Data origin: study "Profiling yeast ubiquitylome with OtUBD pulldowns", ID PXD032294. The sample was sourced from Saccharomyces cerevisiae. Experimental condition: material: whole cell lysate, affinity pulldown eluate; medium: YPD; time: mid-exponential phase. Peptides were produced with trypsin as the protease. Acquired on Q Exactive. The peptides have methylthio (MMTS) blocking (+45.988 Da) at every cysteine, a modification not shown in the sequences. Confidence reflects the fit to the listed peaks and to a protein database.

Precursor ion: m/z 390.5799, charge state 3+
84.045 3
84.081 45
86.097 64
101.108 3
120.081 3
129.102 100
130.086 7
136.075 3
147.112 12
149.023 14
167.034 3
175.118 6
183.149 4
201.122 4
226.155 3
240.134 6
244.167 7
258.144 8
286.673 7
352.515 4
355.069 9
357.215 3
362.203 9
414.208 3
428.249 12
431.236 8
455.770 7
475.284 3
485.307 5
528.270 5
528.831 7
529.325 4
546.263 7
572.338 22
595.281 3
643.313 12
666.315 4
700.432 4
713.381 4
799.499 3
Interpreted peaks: 147.112: y1 | 362.203: y3 | 475.284: y4 | 572.338: y5 | 286.673: y5++ | 700.432: y6 | 799.499: y7 | 129.102: y1-H2O | 130.086: y1-NH3 | 258.144: y2-NH3 | 455.770: y8-H2O++ | 485.307: internal-KEVK | 84.045: imm(E-H2O) | 84.081: imm(K-NH3) | 86.097: imm(L/I) | 101.108: imm(K)
Likeliest peptide: IKEVKPISQK (confidence 99%)
Modified residues: none; Elemental formula: C53H96N14O15; Calculated monoisotopic mass: 1168.7180 Da; Bonds covered: 6 of 9; From protein: Nuclear polyadenylated RNA-binding protein NAB2 (NAB2, P32505); Protein positions: 392-401; Residues whose order the peaks leave open: I1-E3, S8-Q9